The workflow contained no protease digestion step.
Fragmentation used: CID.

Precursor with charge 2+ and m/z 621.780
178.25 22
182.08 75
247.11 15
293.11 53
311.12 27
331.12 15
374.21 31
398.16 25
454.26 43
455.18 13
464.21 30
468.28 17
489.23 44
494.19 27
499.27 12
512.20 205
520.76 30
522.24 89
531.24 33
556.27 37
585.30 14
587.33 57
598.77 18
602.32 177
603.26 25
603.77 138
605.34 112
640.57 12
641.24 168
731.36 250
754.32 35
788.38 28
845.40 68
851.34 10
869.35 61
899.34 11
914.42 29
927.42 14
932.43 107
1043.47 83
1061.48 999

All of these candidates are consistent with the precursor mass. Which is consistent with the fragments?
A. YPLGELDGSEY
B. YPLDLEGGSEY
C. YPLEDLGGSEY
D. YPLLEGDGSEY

The answer is B, YPLDLEGGSEY. Matched b and y ion counts: 10 for A, 16 for B, 12 for C and 10 for D.

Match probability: 98%
Interpreted peaks:
* 182.08 = y1
* 293.11 = y2-H2O
* 311.12 = y2
* 331.12 = int. EGGS
* 374.21 = b3
* 398.16 = y3
* 455.18 = y4
* 489.23 = b4
* 494.19 = y5-H2O
* 512.20 = y5
* 602.32 = b5
* 641.24 = y6
* 731.36 = b6
* 754.32 = y7
* 788.38 = b7
* 845.40 = b8
* 851.34 = y8-H2O
* 869.35 = y8
* 914.42 = b9-H2O
* 932.43 = b9
* 1043.47 = b10-H2O
* 1061.48 = b10